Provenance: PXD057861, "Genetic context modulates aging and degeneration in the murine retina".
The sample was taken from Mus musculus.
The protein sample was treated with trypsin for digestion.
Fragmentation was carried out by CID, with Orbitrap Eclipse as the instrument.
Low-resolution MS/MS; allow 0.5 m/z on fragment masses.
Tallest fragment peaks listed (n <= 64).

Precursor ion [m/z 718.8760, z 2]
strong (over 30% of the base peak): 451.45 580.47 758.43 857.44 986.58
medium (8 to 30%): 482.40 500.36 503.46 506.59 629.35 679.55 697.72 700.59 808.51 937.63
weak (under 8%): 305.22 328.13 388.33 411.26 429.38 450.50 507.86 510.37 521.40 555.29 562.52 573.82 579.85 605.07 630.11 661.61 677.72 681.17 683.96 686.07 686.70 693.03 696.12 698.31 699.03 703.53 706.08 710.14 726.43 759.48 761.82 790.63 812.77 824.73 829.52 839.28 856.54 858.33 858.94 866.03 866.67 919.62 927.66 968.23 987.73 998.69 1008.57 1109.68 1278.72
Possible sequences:
1. (ac)-GEVTAEEVEK(tmtpro), probability 0.99
Formula: C55[13C]7H102N12[15N]2O24
Calculated mass: 1435.7367 Da
Error: +0.5 ppm
Intensity explained: 73%
Backbone bonds with an ion: 8 of 9
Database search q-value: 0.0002
Protein: Rod cGMP-specific 3',5'-cyclic phosphodiesterase subunit alpha (Pde6a, P27664)
Taxon: Mus musculus
Residues the ladder does not order: G1-E2
Peak identities: 857.44 = b8 | 580.47 = y2 | 451.45 = y1 | 758.43 = b7 | 986.58 = b9 | 679.55 = y3 | 808.51 = y4 | 629.35 = b6 | 482.40 = b5-H2O | 937.63 = y5 | 500.36 = b5 | 858.33 = b8 13C | 1008.57 = y6 | 429.38 = b4 | 562.52 = y2-H2O | 661.61 = y3-H2O | 411.26 = b4-H2O | 790.63 = y4-H2O | 919.62 = y5-H2O | 605.07 = y8++ | 987.73 = b9 13C | 829.52 = a8 | 759.48 = b7 13C | 1109.68 = y7